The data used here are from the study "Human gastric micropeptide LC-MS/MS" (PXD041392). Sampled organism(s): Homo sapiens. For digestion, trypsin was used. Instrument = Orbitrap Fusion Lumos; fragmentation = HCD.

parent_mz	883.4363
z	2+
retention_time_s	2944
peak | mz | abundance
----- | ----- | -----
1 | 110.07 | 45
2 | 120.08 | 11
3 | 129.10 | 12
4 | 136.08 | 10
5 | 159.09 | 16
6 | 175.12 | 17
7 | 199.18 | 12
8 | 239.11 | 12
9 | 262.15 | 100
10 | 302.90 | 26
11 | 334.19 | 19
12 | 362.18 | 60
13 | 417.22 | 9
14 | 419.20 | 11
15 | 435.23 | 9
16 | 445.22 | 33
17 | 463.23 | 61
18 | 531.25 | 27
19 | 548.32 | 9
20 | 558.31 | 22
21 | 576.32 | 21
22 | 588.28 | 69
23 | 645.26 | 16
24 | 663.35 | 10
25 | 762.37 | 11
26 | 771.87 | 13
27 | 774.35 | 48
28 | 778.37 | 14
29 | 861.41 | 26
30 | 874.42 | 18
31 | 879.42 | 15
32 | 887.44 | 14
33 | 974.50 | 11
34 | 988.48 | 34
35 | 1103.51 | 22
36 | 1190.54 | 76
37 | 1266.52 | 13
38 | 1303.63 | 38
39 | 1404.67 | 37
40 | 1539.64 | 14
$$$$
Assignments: 175.12: y1, 262.15: y2, 531.25: y5, 588.28: y6, 774.35: y7, 887.44: y8, 988.48: y9, 1103.51: y10, 1190.54: y11, 1303.63: y12, 1404.67: y13, 362.18: b3, 463.23: b4, 576.32: b5, 663.35: b6, 778.37: b7, 879.42: b8, 762.37: y14-18^2+, 445.22: b4-18, 558.31: b5-18, 861.41: b8-18, 974.50: b9-18, 334.19: a3, 435.23: a4, 548.32: a5, 874.42: parent-18^2+, 239.11: internal HT, 110.07: immonium H, 159.09: immonium W
Matches: {"[-17.0265]-QLHTLSDTLWGPGDSR": "99%"}
Modifications: cyclisation to pyroglutamate on the N-terminus | Elemental formula: C77H116N22O26 | Monoisotopic mass: 1764.8431 Da | Precursor error: +8.5 ppm | Intensity explained: 86% | Cleavages seen: 11 of 15 | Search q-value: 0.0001 | Protein: Carbonic anhydrase 9 (CA9, Q16790) | Stretches of unproven order: Q1-H3, P12-D14